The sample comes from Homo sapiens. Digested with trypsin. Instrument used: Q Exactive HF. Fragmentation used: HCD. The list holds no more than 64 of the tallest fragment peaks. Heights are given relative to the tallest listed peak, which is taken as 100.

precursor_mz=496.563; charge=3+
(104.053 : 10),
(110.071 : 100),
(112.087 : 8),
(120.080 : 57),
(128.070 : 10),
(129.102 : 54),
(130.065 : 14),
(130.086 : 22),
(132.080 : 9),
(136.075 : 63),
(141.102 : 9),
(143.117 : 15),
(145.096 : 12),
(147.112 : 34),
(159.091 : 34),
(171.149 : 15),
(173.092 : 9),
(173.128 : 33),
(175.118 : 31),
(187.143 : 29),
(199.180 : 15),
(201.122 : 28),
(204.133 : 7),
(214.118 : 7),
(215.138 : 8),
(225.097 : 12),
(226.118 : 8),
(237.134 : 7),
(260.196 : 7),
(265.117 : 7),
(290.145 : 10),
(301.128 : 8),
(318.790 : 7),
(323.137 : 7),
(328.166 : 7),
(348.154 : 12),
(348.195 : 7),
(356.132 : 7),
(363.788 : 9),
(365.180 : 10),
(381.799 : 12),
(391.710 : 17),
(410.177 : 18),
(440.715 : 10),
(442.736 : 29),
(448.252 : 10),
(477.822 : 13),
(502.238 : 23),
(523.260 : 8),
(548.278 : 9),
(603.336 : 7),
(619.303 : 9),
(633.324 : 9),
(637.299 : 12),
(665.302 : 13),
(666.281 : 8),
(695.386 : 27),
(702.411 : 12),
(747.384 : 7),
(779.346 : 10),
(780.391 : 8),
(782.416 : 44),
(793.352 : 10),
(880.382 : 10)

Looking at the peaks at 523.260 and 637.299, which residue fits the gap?
A gap of 114.039 fits asparagine (N), residue mass 114.043.

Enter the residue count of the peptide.
Length: 11 residues.

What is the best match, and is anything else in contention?
HSQGINWYHW(+31.99)K (prob. 0.90)

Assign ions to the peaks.
110.07 [imm(H)] | 129.10 [y1-H2O+] | 130.09 [y1-NH3+] | 136.08 [imm(Y)] | 147.11 [y1+] | 159.09 [imm(W)] | 225.10 [b2+] | 348.15 [y2-NH3+] | 365.18 [y2+] | 410.18 [b4+] | 502.24 [y3+] | 523.26 [b5+] | 637.30 [b6+] | 665.30 [y4+]